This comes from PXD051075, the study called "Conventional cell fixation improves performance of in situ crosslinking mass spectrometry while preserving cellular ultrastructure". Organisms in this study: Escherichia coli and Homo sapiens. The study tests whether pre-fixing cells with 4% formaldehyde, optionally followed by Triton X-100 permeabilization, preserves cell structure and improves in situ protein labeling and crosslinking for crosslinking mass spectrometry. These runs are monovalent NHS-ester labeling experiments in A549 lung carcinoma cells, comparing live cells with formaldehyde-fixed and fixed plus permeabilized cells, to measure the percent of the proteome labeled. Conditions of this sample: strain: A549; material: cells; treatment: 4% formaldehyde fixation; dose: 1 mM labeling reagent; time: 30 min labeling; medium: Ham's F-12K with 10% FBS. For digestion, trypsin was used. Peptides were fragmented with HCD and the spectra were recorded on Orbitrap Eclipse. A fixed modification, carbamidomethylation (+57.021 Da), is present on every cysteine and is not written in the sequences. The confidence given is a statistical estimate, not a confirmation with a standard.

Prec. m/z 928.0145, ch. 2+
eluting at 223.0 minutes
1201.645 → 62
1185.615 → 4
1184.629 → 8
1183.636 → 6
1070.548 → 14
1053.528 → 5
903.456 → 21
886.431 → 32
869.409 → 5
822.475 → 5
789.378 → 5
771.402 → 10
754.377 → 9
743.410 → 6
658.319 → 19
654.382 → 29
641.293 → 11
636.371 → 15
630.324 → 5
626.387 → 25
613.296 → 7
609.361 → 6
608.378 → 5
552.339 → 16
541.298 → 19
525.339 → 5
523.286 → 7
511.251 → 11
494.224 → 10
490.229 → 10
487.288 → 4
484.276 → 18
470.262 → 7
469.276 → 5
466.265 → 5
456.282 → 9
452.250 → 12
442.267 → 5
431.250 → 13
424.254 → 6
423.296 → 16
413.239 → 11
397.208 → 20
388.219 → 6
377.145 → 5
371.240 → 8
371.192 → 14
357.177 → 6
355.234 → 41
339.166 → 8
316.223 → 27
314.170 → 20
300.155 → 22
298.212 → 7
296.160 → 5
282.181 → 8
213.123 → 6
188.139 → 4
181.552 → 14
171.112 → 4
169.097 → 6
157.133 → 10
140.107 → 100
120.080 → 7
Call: GLK[Propionyl]EGIPALDNFLDK[Propionyl]L
Probability correct: 90%
Other contenders: none
PTMs: propionylation on K3 and propionylation on K15; Chemical formula: C86H139N19O26; Precursor mass error: +0.3 ppm; Matched intensity: 50%; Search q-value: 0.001; From protein: Elongation factor 2 (EEF2, P13639); Residues: 843-858; Organism: Homo sapiens; Order not fixed by the main ion series: G1-L2, P7-A8, L9-L13, K15-L16
Peak labels:
120.080	imm F
171.112	b2
282.181	int. IPA
298.212	y2-H2O
300.155	int. EGI
316.223	y2
355.234	b3
371.192	int. K[Propionyl]EG
377.145	int. DNF
397.208	int. EGIP
413.239	y3-H2O
431.250	y3
456.282	a4
466.265	b4-H2O
484.276	b4
490.229	int. LDNF
511.251	int. PALDN
523.286	b5-H2O
541.298	b5
626.387	a6
636.371	b6-H2O
654.382	b6
658.319	int. PALDNF
822.475	b8
1183.636	y10-H2O
1184.629	y10-NH3
1201.645	y10